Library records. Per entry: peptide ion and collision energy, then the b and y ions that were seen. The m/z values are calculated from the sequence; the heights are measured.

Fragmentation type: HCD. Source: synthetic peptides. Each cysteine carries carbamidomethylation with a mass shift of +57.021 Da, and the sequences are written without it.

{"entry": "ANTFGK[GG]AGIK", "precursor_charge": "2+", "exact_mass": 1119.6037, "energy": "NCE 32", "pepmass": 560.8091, "peaks": [[687.415,100.0,"y6"],[834.483,73.0,"y7"],[935.531,65.0,"y8"],[186.087,41.0,"b2"],[147.113,33.0,"y1"],[287.135,26.0,"b3"],[388.255,23.0,"y4"],[630.393,16.0,"y5"],[317.218,15.0,"y3"],[417.745,6.0,"y7++"],[260.197,4.0,"y2"],[525.291,4.0,"y9++"]]}

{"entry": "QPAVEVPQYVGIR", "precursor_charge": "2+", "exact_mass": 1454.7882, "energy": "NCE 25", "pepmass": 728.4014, "peaks": [[832.468,100.0,"y7"],[1060.579,29.0,"y9"],[931.536,23.7,"y8"],[1230.684,10.5,"y11"],[345.224,5.3,"y3"],[416.737,5.3,"y7++"],[1159.647,5.3,"y10"],[444.293,2.6,"y4"],[624.335,2.6,"b6"]]}

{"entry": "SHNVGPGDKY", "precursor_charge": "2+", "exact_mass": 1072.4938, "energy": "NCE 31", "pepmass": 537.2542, "peaks": [[225.098,100.0,"b2"],[849.410,55.0,"y8"],[636.299,42.0,"y6"],[339.141,36.0,"b3"],[438.210,35.0,"b4"],[182.081,27.0,"y1"],[764.332,25.0,"b8"],[493.738,24.0,"y9++"],[579.277,20.0,"y5"],[735.367,20.0,"y7"],[495.231,19.0,"b5"],[310.176,15.0,"y2"],[649.305,6.0,"b7"],[446.717,5.0,"b9++"],[892.427,4.0,"b9"],[425.203,2.0,"y3"]]}

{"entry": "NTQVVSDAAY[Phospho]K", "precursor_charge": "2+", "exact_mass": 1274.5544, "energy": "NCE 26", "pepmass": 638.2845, "peaks": [[833.344,100.0,"y7"],[734.276,70.0,"y6"],[932.412,63.0,"y8"],[443.225,37.0,"b4"],[344.156,30.0,"b3"],[216.098,20.0,"b2"],[581.263,17.0,"y10++"],[647.244,13.0,"y5"],[532.217,12.0,"y4"],[1060.471,12.0,"y9"],[530.739,11.0,"y9++"],[390.142,9.0,"y2"],[542.293,9.0,"b5"],[461.180,8.0,"y3"],[147.113,4.0,"y1"],[1161.519,3.0,"y10"],[417.176,2.0,"y7++"]]}

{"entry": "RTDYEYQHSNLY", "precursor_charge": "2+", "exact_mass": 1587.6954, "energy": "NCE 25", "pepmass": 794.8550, "peaks": [[704.318,100.0,"b11++"],[647.776,62.0,"b10++"],[956.411,23.0,"b7"],[590.755,21.0,"b9++"],[1093.470,17.0,"b8"],[633.299,12.0,"y5"],[547.239,11.0,"b8++"],[373.183,9.0,"b3"],[665.289,7.0,"b5"],[761.358,6.0,"y6"],[1180.502,6.0,"b9"],[828.352,5.0,"b6"],[1216.527,4.0,"y9"],[924.421,3.0,"y7"],[295.165,2.0,"y2"],[496.240,2.0,"y4"],[536.246,2.0,"b4"],[182.081,1.0,"y1"]]}

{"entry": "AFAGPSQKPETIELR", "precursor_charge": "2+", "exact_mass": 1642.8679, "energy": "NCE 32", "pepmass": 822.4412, "peaks": [[857.473,100.0,"y7"],[713.388,36.5,"y13++"],[677.870,35.3,"y12++"],[985.568,23.5,"y8"],[288.203,22.4,"y2"],[649.359,21.2,"y11++"],[219.113,16.5,"b2"],[1297.711,11.8,"y11"],[786.923,9.4,"y14++"],[1354.733,9.4,"y12"],[175.119,8.2,"y1"],[787.410,8.2,"b8"],[631.377,7.1,"y5"],[1113.626,7.1,"y9"],[1200.658,7.1,"y10"],[1425.770,5.9,"y13"],[290.150,4.7,"b3"],[347.171,4.7,"b4"],[417.246,4.7,"y3"],[1356.679,3.5,"b13"],[530.330,2.4,"y4"],[600.833,2.4,"y10++"],[659.315,2.4,"b7"],[760.420,2.4,"y6"],[493.287,1.2,"y8++"],[531.256,1.2,"b6"],[557.317,1.2,"y9++"]]}

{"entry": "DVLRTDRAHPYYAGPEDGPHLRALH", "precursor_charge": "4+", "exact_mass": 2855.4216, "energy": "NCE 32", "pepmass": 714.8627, "peaks": [[156.077,100.0,"y1"],[450.762,93.1,"y8++"],[978.964,75.9,"b17++"],[901.125,41.4,"b24+++"],[808.402,31.0,"b14++"],[921.450,20.7,"b16++"],[508.275,13.8,"y9++"],[609.383,13.8,"y5"],[373.725,10.3,"y6++"],[422.251,10.3,"y7++"],[532.783,10.3,"b9++"],[700.362,10.3,"b6"],[746.442,10.3,"y6"],[863.430,10.3,"b23+++"],[1007.474,10.3,"b18++"],[496.299,6.9,"y4"],[662.841,6.9,"b11++"],[744.373,6.9,"b12++"],[779.892,6.9,"b13++"],[900.516,6.9,"y8"],[269.161,3.4,"y2"],[428.735,3.4,"b7++"],[598.297,3.4,"y16+++"],[621.323,3.4,"y11++"],[685.352,3.4,"y13++"],[719.696,3.4,"y19+++"],[750.023,3.4,"b20+++"],[896.942,3.4,"y16++"],[1015.543,3.4,"y9"]]}